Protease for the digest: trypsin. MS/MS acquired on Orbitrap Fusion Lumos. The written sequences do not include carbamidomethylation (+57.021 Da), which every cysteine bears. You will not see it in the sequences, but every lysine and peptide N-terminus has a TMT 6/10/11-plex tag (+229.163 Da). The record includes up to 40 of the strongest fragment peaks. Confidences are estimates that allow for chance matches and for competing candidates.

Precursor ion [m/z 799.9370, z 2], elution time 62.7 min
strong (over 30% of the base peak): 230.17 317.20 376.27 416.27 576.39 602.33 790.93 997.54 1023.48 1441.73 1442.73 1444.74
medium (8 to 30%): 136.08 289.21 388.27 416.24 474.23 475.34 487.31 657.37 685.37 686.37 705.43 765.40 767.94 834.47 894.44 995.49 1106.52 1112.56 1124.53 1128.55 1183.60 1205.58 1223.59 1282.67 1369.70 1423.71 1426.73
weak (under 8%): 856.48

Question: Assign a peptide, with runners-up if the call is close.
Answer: SVADYEETVK
Match probability: 99%

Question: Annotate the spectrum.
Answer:
* 136.08 = immonium Y
* 230.17 = tag ion
* 289.21 = a1
* 317.20 = b1
* 376.27 = y1
* 388.27 = a2
* 416.27 = b2
* 475.34 = y2
* 487.31 = b3
* 576.39 = y3
* 602.33 = b4
* 705.43 = y4
* 765.40 = b5
* 790.93 = p-18^2
* 834.47 = y5
* 894.44 = b6
* 995.49 = a7
* 997.54 = y6
* 1023.48 = b7
* 1106.52 = b8-18
* 1112.56 = y7
* 1124.53 = b8
* 1183.60 = y8
* 1205.58 = b9-18
* 1223.59 = b9
* 1282.67 = y9

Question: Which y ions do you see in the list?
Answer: y1, y2, y3, y4, y5, y6, y7, y8 and y9.

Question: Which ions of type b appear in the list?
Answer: b1, b2, b3, b4, b5, b6, b7, b8 and b9.

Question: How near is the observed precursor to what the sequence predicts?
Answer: Referenced to the computed m/z of 799.9375, the error is -0.7 ppm.